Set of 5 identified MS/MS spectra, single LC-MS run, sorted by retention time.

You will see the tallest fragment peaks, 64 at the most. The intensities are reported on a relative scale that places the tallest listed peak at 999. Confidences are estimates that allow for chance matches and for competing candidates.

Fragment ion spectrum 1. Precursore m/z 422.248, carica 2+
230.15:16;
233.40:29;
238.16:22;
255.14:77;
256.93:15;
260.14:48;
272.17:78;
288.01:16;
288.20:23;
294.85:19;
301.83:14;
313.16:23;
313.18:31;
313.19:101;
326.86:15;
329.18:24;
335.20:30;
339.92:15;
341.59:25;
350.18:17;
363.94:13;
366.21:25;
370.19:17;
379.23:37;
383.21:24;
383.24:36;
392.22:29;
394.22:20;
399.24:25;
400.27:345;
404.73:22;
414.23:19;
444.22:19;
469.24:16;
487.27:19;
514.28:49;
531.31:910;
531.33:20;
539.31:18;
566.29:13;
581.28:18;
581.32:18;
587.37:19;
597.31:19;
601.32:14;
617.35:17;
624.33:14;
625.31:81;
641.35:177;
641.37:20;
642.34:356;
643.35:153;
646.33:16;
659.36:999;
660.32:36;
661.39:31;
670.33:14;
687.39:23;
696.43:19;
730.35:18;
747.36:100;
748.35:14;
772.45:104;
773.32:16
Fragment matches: 272.17 -> y2 +PR; 400.27 -> y3 +K; 531.31 -> y4 +M; 659.36 -> y5 +Q; 772.45 -> y6 +L; 313.19 -> b3 +ALQ; 444.22 -> b4 +M; 335.20 -> b6^2+ +KP; 255.14 -> y2-17; 383.24 -> y3-17; 514.28 -> y4-17; 642.34 -> y5-17; 260.14 -> internal-MK
Matches:
#1 ALQMKPR, 0.99
Chemical formula: C36H66N12O9S; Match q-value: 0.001; Taxon: Caulobacter vibrioides

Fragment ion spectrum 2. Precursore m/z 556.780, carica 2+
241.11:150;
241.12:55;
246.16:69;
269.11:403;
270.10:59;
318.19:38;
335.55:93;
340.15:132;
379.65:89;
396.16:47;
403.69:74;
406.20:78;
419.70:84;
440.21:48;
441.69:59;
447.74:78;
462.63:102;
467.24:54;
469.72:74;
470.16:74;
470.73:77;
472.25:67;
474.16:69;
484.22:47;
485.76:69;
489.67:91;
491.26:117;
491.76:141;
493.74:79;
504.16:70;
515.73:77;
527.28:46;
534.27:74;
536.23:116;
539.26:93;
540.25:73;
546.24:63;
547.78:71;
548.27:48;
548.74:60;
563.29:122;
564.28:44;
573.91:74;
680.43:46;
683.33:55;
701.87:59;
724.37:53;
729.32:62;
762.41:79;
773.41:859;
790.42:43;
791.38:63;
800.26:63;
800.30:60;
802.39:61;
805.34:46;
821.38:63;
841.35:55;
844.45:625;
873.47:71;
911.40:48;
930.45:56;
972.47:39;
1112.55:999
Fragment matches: 773.41 -> y7; 844.45 -> y8 +A; 491.26 -> y9^2+ +H; 269.11 -> b2 +MH; 340.15 -> b3 +A; 469.72 -> b9^2+; 546.24 -> y5-17; 791.38 -> b8-18; 241.11 -> a2; 547.78 -> precursor-18^2+; 548.27 -> precursor-17^2+; 1112.55 -> precursor; 491.76 -> y9^2+ isotope
Matches:
#1 MHAPISATER, 0.90
Chemical formula: C46H77N15O15S; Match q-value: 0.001; Taxon: Caulobacter vibrioides

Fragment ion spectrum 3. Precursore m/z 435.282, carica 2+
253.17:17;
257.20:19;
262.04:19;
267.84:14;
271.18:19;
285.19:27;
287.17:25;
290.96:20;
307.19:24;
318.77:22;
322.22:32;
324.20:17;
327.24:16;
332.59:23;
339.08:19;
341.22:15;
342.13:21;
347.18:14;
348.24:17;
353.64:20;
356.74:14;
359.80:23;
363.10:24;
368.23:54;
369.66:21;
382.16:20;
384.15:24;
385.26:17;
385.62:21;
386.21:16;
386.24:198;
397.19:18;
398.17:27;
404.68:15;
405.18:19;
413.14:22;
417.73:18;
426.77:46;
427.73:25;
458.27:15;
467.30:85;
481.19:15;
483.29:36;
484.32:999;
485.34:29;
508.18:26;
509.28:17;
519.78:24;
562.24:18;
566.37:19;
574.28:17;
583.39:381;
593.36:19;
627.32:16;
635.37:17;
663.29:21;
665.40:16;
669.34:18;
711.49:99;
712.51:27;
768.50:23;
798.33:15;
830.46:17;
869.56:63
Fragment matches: 484.32 -> y4; 583.39 -> y5 +V; 711.49 -> y6 +K; 768.50 -> y7 +G; 287.17 -> b3 +TGK; 386.24 -> b4 +V; 483.29 -> b5 +P; 271.18 -> y2-17; 467.30 -> y4-17; 566.37 -> y5-17; 368.23 -> b4-18; 426.77 -> precursor-17^2+; 869.56 -> precursor; 285.19 -> internal-GKV
Matches:
#1 TGKVPVIR, 0.99
Chemical formula: C39H72N12O10; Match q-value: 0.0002; Taxon: Caulobacter vibrioides

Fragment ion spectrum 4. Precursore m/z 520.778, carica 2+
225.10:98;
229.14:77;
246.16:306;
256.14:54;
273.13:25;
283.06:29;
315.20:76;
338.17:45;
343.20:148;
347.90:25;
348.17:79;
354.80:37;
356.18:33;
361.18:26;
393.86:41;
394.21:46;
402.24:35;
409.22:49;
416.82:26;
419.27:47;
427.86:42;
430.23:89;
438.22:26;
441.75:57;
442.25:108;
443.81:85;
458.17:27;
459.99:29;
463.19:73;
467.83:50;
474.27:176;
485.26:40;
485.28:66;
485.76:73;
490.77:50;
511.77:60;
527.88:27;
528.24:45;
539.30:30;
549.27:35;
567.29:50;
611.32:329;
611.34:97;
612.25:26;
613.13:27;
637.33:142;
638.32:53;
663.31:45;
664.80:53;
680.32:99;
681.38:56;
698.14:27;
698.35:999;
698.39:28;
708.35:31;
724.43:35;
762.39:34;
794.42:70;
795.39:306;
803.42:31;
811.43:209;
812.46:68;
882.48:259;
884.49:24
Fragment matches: 246.16 -> y2 +AR; 361.18 -> y3 +D; 474.27 -> y4 +L; 611.32 -> y5 +H; 698.35 -> y6 +S; 811.43 -> y7 +L; 882.48 -> y8 +A; 441.75 -> y8^2+; 485.26 -> y9^2+ +S; 343.20 -> b4; 430.23 -> b5 +S; 567.29 -> b6 +H; 795.39 -> b8 +LD; 794.42 -> y7-17; 549.27 -> b6-18; 315.20 -> a4; 402.24 -> a5; 511.77 -> precursor-18^2+; 225.10 -> internal-SH; 409.22 -> internal-ALSH
Matches:
#1 ASALSHLDAR, 0.99
Chemical formula: C43H73N15O15; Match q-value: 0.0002; Taxon: Caulobacter vibrioides

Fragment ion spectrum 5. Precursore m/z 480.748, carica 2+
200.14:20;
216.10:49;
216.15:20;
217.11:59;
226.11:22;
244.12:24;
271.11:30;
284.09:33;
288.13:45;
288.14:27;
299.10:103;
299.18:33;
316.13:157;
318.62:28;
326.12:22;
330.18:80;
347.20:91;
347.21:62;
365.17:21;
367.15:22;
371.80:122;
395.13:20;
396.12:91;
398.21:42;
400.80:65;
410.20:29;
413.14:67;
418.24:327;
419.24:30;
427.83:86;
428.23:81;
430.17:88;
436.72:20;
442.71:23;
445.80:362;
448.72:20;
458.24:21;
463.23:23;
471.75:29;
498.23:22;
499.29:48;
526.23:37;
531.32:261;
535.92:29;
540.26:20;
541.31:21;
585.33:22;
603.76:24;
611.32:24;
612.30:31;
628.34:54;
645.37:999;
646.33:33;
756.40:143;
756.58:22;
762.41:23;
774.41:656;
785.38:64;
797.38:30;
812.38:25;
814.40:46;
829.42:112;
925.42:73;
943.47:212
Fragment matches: 418.24 -> y4; 531.32 -> y5 +L; 645.37 -> y6 +N; 774.41 -> y7 +E; 316.13 -> b2 +WE; 430.17 -> b3 +N; 330.18 -> y3-17; 628.34 -> y6-17; 756.40 -> y7-18; 413.14 -> b3-17; 526.23 -> b4-17; 288.13 -> a2
Matches:
#1 WENLAATR, 0.99
Chemical formula: C42H65N13O13; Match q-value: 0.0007; Taxon: Caulobacter vibrioides

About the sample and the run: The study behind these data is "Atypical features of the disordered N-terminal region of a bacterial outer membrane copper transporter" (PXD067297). Organism of origin: Caulobacter vibrioides NA1000. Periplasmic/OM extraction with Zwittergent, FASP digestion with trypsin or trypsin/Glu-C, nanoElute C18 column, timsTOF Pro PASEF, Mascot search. Cleavage enzyme: trypsin. The data come from timsTOF Pro.